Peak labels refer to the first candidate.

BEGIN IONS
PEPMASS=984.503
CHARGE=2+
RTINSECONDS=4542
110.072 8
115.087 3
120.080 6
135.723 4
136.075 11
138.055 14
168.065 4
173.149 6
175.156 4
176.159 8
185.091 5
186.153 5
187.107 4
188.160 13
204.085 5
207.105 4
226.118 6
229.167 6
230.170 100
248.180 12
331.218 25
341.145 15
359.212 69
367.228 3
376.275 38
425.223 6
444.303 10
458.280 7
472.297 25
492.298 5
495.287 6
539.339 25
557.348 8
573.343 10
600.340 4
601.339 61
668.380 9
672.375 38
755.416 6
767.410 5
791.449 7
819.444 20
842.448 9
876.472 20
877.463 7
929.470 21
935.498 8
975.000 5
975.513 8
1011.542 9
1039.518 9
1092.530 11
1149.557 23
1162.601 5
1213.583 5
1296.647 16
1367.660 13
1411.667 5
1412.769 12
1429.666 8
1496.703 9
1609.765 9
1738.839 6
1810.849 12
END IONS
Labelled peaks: 376.275 is y1, 539.339 is y2, 668.380 is y3, 755.416 is y4, 842.448 is y5, 929.470 is y6, 1092.530 is y7, 1149.557 is y8, 1296.647 is y9, 1367.660 is y10, 1496.703 is y11, 1609.765 is y12, 359.212 is b1, 472.297 is b2, 601.339 is b3, 672.375 is b4, 819.444 is b5, 876.472 is b6, 1039.518 is b7, 1213.583 is b9, 1429.666 is b11, 1411.667 is b11-H2O, 331.218 is a1, 444.303 is a2, 573.343 is a3, 791.449 is a5, 975.513 is precursor-H2O++, 120.080 is F immonium, 136.075 is Y immonium, 230.170 is tag ion
Top candidate: [TMT6plex]-EIEAFGYSSSEYK[TMT6plex]
Estimated confidence: firm, 99%
PTMs: a TMT 6/10/11-plex tag on the N-terminus and a TMT 6/10/11-plex tag on K13
Bond coverage: 12 of 12
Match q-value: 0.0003
From protein: Complement component 5 (C5, A0A0F6QMJ3)
Protein positions: 1386-1398
Measured neutral mass: 1966.991 Da
Residues the ladder does not order: none

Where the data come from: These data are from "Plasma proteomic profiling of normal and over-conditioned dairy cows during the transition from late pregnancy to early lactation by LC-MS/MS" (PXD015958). The sample originates from Bos taurus. Experimental condition: strain: Holstein; material: blood plasma. Enzymatic digestion was performed using trypsin. The peptides were measured on Q Exactive Plus.